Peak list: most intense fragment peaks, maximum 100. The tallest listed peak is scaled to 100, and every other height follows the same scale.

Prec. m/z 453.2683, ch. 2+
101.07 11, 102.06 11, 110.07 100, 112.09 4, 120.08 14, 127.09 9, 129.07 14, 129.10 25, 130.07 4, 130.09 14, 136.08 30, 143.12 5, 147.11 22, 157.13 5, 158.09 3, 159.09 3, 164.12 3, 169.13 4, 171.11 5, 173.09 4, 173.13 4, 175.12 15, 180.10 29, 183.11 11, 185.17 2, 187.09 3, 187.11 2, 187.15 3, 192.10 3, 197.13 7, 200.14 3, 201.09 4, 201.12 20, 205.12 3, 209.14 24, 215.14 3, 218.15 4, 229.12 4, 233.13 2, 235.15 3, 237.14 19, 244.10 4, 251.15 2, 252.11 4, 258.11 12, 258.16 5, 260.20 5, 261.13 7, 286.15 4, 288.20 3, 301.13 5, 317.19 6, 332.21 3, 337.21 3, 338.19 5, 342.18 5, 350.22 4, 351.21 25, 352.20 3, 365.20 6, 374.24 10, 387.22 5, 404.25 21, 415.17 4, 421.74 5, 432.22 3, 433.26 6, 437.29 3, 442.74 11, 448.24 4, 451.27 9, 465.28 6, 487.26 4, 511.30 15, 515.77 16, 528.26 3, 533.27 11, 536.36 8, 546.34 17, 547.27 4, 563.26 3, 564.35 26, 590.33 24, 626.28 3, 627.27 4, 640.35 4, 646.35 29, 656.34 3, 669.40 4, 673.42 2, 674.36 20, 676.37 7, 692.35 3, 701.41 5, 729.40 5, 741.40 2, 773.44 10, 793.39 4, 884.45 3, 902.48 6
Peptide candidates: {"HVITLHVS": "95%"}
PTMs: none
Molecular formula: C41H68N12O11
Monoisotopic mass: 904.5131 Da
Error: +9.9 ppm
From protein: DNA replication licensing factor MCM5 (MCM5, P33992)
Observed mass: 904.522 Da
Peptide ends: one end was not made by the enzyme
Explained peaks: y2 205.12; y3 342.18; y6 669.40; b2 237.14; b3 350.22; b4 451.27; b5 564.35; b6 701.41; b6^2 351.21; y2-H2O 187.11; b3-H2O 332.21; b4-H2O 433.26; b5-H2O 546.34; a2 209.14; a5 536.36; a6 673.42; int(TLH) 352.20; int(ITLH) 465.28; imm(H) 110.07

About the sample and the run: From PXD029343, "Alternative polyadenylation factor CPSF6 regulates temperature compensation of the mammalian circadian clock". The analysed material came from Homo sapiens. Sample conditions: strain: U-2 OS; material: cells. The digest was prepared with trypsin. Fragmentation: HCD; instrument: Q Exactive HF.